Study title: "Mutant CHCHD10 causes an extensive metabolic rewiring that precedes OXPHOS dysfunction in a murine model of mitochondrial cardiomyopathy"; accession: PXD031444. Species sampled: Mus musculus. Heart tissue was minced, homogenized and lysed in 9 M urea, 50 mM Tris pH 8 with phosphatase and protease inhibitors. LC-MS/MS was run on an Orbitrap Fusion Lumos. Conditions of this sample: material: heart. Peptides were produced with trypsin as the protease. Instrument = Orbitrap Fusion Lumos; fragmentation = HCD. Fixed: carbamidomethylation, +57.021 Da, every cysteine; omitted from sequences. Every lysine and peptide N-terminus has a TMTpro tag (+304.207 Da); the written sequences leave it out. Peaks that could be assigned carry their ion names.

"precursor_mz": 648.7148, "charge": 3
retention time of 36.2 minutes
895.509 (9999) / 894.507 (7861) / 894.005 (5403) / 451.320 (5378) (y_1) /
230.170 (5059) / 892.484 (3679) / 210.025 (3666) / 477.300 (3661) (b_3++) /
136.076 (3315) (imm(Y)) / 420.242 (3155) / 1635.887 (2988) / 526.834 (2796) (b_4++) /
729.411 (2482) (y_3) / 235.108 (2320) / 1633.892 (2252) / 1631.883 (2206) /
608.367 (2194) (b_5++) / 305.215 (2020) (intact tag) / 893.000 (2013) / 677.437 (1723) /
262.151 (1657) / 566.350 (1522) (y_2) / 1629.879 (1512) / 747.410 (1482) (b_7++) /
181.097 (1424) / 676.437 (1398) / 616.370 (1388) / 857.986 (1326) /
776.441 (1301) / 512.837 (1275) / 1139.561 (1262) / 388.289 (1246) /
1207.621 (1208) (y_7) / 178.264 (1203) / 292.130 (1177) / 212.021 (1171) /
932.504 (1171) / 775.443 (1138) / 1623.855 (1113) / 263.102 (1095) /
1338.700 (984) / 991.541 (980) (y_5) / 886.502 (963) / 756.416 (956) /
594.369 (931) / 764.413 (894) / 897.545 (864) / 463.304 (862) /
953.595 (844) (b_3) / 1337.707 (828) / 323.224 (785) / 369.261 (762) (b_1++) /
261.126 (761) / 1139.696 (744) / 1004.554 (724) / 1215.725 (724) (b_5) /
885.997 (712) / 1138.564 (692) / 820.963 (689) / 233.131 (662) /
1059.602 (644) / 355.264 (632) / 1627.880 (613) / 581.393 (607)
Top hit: KSEVYYDK
Estimated confidence: 99%
Modified residues: only the fixed ones
Molecular formula: C71[13C]21H145N13[15N]6O25
Error: +2.1 ppm
Explained intensity: 25%
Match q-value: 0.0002
Species: Mus musculus
Order not shown by the fragments: S2-E3